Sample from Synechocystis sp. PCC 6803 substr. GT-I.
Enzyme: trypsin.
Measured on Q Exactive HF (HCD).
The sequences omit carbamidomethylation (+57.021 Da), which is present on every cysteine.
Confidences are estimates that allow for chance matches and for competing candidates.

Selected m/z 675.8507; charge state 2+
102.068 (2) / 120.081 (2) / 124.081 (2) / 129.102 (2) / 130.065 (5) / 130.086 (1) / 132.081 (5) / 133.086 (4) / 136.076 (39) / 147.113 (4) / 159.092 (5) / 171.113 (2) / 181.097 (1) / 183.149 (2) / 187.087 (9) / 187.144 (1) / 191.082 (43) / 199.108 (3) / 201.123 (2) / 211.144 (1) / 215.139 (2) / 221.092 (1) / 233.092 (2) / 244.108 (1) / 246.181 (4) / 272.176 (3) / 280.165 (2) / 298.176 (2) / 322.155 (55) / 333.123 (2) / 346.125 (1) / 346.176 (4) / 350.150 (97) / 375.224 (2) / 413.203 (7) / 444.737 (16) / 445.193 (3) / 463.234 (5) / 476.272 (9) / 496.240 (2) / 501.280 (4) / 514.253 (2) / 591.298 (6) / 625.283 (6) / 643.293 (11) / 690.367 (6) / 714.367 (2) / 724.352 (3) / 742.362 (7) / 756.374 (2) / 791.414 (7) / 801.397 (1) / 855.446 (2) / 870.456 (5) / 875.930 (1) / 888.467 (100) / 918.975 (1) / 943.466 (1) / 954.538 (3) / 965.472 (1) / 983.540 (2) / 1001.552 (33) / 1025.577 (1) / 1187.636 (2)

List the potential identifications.
YWLPTVDTEVK [99%]

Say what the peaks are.
888.467 [y8]; 350.150 [b2]; 322.155 [a2]; 136.076 [immonium Y]; 1001.552 [y9]; 444.737 [y8(2+)]; 643.293 [internal PTVDTE]; 476.272 [y4]; 413.203 [internal PTVD]; 791.414 [y7]; 591.298 [y5]; 690.367 [y6]; 870.456 [y8-H2O]; 159.092 [immonium W]; 463.234 [b3]; 246.181 [y2]; 147.113 [y1]; 501.280 [y9(2+)]; 199.108 [internal PT]; 445.193 [internal VDTE]; 280.165 [internal PTV-H2O]; 514.253 [internal PTVDT]; 129.102 [y1-H2O]; 298.176 [internal PTV]; 375.224 [y3]; 201.123 [internal TV]; 171.113 [internal PT-CO]; 183.149 [internal LP-CO]; 983.540 [y9-H2O]; 1187.636 [y10]; 346.125 [internal DTE]; 211.144 [internal LP]; 181.097 [internal PT-H2O]; 130.086 [y1-NH3]

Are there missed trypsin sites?
There are none.

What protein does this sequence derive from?
Uracil phosphoribosyltransferase (upp, P72753), residues 50 to 60.

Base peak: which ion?
The identity of the m/z 888.467 peak is y8: the last 8 residues (PTVDTEVK), charge 1+.